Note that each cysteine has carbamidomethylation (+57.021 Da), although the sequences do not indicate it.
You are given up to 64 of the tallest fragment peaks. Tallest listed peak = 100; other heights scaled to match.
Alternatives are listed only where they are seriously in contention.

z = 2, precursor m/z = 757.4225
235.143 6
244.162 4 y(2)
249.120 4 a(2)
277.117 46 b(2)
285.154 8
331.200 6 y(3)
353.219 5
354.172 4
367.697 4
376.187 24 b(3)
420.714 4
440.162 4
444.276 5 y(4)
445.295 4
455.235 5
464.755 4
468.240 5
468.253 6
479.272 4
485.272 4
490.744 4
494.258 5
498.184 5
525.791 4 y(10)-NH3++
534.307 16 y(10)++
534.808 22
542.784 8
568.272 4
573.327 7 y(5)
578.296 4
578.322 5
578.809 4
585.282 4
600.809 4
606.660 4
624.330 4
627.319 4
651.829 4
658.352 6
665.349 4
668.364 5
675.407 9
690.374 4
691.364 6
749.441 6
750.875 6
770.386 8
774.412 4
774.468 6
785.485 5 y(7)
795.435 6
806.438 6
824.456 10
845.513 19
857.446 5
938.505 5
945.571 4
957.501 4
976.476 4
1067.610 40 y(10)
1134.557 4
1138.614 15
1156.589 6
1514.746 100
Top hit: FEVAPGQIVELSPK, high
Calculated mass: 1512.8188 Da
Precursor mass error: +7.7 ppm
Matched intensity: 29%
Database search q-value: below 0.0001
Observed mass: 1512.830 Da
Stretches of unproven order: F1-E2, P5-Q7, I8-V9, P13-K14

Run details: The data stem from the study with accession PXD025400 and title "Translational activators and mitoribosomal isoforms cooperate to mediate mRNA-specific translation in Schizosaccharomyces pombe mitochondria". Source species: Schizosaccharomyces pombe 927. Cleavage enzyme: trypsin. Measured on timsTOF Pro.